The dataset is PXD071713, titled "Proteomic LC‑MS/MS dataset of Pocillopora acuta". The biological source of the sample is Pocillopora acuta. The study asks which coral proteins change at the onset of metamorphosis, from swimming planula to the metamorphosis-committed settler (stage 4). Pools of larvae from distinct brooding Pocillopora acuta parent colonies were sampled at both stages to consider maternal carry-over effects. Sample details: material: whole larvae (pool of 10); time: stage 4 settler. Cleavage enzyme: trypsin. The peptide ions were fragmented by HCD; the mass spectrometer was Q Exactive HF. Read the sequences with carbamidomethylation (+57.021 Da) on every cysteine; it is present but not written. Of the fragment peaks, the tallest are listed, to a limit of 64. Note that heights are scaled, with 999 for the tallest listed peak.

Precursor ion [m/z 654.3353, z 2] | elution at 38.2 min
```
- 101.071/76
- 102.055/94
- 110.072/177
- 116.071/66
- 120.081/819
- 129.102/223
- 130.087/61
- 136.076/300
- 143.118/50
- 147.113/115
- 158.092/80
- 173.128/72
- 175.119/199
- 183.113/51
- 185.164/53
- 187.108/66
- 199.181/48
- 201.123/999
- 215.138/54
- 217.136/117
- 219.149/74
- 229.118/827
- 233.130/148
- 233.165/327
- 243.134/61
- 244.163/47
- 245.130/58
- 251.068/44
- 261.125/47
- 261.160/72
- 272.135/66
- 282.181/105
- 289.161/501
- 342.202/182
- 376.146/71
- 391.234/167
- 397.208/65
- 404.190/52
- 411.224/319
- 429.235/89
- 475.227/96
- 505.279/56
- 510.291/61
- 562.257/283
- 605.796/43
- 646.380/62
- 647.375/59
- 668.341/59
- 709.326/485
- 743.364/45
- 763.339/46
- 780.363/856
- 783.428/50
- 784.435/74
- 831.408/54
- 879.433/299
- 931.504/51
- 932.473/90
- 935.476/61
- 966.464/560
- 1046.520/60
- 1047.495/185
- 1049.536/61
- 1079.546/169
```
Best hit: DILSVAFSADNR, probability 99%
Modified residues: none; Formula: C56H90N16O20; Intensity explained: 65%; Bonds covered: 10 of 11; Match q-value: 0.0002; Precursor neutral mass: 1306.656 Da
Identified fragments:
201.123 → a2+
780.363 → y7+
229.118 → b2+
120.081 → imm(F)
966.464 → y9+
289.161 → y2+
709.326 → y6+
411.224 → b4-H2O+
879.433 → y8+
562.257 → y5+
175.119 → y1+
342.202 → b3+
1079.546 → y10+
475.227 → y4+
429.235 → b4+
158.092 → y1-NH3+
272.135 → y2-NH3+
187.108 → int. SV
510.291 → b5-H2O+
404.190 → y3+
763.339 → y7-NH3+